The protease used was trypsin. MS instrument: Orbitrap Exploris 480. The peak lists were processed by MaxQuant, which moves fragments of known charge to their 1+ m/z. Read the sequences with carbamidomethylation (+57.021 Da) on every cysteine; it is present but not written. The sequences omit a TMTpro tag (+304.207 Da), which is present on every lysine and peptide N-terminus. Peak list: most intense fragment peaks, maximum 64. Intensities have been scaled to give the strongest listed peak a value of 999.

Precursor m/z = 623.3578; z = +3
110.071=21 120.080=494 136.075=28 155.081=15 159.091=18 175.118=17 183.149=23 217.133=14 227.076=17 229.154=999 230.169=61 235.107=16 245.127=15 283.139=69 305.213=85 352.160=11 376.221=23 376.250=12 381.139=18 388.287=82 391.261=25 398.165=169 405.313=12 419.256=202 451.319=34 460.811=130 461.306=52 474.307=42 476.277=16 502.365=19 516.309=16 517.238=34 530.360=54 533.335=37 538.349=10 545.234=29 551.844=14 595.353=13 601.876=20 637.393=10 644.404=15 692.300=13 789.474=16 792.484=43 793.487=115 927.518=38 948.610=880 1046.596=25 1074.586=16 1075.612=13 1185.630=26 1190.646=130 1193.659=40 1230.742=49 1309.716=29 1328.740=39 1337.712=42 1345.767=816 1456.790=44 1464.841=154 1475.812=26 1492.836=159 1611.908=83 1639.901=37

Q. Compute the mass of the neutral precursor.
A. Taking the proton mass 1.00728 off the m/z and then multiplying by 3 gives 1867.052 Da.

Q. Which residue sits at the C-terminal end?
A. Leucine or isoleucine (L/I)

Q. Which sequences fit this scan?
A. NPKPGQDFFPL [0.99]

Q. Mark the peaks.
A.
F immonium 120.080
int PG 155.081
int FP-CO 217.133
y2 229.154
int FP 245.127
int PGQ 283.139
tag ion 305.213
y3 376.221
a1 391.261
int PGQD 398.165
b1 419.256
int PK-CO 502.365
b2 516.309
int PK 530.360
int PGQDF 545.234
b5^2 551.844
int PGQDFF 692.300
int PKPGQD 927.518
b3 948.610
b6 1230.742
b7-NH3 1328.740
b7 1345.767
a8 1464.841
b8-NH3 1475.812
b8 1492.836
a9 1611.908
b9 1639.901